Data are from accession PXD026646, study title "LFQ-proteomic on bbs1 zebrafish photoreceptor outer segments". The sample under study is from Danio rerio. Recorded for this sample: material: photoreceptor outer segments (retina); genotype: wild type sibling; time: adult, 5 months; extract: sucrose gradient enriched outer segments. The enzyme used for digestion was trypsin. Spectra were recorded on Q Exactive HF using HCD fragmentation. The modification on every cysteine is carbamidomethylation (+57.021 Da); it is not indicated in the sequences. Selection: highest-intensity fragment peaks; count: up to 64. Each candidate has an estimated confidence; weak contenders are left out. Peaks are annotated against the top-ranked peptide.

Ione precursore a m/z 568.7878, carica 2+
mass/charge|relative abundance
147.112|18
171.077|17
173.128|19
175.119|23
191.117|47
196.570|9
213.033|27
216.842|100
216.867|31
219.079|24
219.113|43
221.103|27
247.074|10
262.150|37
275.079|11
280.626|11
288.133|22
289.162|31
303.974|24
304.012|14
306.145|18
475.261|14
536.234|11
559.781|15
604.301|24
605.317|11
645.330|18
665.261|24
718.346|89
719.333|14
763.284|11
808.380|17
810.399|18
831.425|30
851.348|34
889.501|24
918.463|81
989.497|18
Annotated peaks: 718.346 -> y6, 918.463 -> y8, 191.117 -> a2, 219.113 -> b2, 831.425 -> y7, 604.301 -> y5, 175.119 -> y1, 288.133 -> b3-H2O, 306.145 -> b3, 989.497 -> y9, 559.781 -> prec-H2O(2+), 475.261 -> y4
Peptide: FASLNEQATR, 99%
PTMs: none; Mass error: -1.0 ppm; Intensity explained: 42%; Bonds covered: 7 of 9; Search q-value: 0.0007; Source protein: Internexin neuronal intermediate filament protein, alpha a (inaa, A2ATX5); Species: Danio rerio; Observed mass: 1135.561 Da; Residues the ladder does not order: Q7-T9